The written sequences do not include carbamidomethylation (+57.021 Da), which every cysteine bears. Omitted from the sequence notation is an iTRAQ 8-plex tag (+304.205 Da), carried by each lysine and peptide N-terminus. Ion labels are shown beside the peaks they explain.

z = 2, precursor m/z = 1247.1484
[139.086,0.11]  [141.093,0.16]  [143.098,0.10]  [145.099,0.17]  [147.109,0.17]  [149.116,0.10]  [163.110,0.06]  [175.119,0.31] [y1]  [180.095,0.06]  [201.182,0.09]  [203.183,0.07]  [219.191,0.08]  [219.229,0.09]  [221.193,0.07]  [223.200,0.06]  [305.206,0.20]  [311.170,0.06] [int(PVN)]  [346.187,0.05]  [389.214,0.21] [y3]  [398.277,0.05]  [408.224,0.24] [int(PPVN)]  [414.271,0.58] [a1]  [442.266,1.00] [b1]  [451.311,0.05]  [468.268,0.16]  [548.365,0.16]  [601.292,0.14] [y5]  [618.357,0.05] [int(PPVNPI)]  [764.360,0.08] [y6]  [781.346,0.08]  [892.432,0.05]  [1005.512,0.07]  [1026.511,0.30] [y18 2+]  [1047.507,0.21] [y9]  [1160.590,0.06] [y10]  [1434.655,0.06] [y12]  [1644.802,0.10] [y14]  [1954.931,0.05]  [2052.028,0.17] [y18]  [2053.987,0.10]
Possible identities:
1) HPPVNPICNLPSVYPDVDR (secure, 99%)
Molecular formula: C104[13C]7H173N30[15N]O32S | Error: +1.3 ppm | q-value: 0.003 | Residues whose order the peaks leave open: P2-N5, P6-I7, C8-N9, P11-V13, P15-D16, V17-D18

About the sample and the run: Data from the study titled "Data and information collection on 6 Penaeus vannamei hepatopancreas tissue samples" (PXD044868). Species sampled: Penaeus vannamei. Experimental condition: material: hepatopancreas; treatment: white spot syndrome virus infection; time: 12 h post infection. Digestion: trypsin. Mass spectrometer: Q Exactive HF.